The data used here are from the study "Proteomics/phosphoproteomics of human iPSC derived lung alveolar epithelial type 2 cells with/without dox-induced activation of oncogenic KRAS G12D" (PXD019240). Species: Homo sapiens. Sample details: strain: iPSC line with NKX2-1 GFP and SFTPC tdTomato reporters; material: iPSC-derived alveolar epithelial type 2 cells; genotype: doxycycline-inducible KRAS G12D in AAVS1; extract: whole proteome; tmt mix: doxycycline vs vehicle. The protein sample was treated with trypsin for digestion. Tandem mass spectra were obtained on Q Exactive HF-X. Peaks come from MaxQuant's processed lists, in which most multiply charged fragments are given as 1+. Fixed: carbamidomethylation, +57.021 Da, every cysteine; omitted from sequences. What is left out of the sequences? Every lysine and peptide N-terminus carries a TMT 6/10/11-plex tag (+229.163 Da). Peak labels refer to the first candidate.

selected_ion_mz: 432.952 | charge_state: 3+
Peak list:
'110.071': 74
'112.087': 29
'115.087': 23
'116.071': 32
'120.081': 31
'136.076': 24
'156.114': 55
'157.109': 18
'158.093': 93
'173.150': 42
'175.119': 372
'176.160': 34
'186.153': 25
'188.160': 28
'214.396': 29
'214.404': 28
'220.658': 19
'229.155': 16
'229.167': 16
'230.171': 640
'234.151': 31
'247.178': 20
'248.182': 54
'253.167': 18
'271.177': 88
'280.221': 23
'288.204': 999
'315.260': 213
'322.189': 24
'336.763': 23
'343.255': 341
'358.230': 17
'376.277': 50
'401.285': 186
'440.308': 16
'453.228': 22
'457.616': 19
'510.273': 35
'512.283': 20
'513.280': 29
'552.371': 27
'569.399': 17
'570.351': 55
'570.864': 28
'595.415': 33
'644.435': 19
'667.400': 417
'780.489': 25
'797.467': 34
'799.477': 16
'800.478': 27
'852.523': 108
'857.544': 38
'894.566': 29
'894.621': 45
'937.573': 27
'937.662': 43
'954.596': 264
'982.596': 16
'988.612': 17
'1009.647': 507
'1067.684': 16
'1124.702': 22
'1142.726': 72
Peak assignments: {"112.087": "R-NH3 immonium", "157.109": "y1-H2O", "158.093": "y1-NH3", "175.119": "y1", "230.171": "whole tag", "271.177": "y2-NH3", "288.204": "y2", "315.260": "a1", "343.255": "b1", "440.308": "b2", "552.371": "int. PPK", "570.351": "int. PKD", "667.400": "int. PPKD", "780.489": "int. PPKDL", "857.544": "y5", "894.621": "b4", "937.573": "y6-NH3", "954.596": "y6", "1009.647": "b5"}
Candidates, best first:
  LPPKDLR, probability 98%
Modifications: only the fixed ones | Matched intensity: 73% | Bond coverage: 5 of 6 | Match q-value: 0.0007 | From protein: Probable ATP-dependent RNA helicase DDX6 (DDX6, P26196) | Residues: 78-84 | Observed mass: 1295.834 Da